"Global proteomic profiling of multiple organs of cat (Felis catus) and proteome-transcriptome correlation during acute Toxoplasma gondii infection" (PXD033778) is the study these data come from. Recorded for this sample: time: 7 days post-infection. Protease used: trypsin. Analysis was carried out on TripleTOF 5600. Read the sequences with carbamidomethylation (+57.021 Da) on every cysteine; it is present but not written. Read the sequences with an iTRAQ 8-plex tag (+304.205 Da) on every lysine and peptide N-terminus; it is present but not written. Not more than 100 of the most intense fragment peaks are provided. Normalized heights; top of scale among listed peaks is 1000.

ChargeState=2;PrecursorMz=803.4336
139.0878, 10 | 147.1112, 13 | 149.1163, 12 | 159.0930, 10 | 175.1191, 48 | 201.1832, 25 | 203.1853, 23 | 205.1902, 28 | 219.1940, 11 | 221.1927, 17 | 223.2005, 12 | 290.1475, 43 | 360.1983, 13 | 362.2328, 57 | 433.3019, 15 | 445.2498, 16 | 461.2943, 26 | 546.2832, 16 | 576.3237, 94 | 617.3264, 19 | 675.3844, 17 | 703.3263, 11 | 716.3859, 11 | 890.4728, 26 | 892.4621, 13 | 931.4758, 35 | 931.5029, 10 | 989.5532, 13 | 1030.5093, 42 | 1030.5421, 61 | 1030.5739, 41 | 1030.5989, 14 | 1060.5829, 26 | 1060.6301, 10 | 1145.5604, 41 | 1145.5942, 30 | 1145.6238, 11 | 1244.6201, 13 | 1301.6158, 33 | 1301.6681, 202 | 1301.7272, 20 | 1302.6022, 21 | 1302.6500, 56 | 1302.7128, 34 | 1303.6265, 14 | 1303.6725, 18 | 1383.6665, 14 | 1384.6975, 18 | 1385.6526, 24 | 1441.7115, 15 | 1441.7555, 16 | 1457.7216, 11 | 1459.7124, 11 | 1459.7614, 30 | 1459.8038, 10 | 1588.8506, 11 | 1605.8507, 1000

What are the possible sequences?
GVDVSQVAWQGR
Conf.: 0.99
Other contenders: none found

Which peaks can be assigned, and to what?
175.1191 = y1 | 360.1983 = y3 | 546.2832 = y4 | 617.3264 = y5 | 716.3859 = y6 | 931.4758 = y8 | 1030.5421 = y9 | 1145.5604 = y10 | 1244.6201 = y11 | 362.2328 = b1 | 461.2943 = b2 | 576.3237 = b3 | 675.3844 = b4 | 890.4728 = b6 | 989.5532 = b7 | 1060.5829 = b8 | 433.3019 = a2 | 1605.8507 = precursor | 159.0930 = imm(W)

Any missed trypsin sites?
The peptide contains none.

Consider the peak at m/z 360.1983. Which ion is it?
The identity of the m/z 360.1983 peak is y3: the last 3 residues (QGR), charge 1+.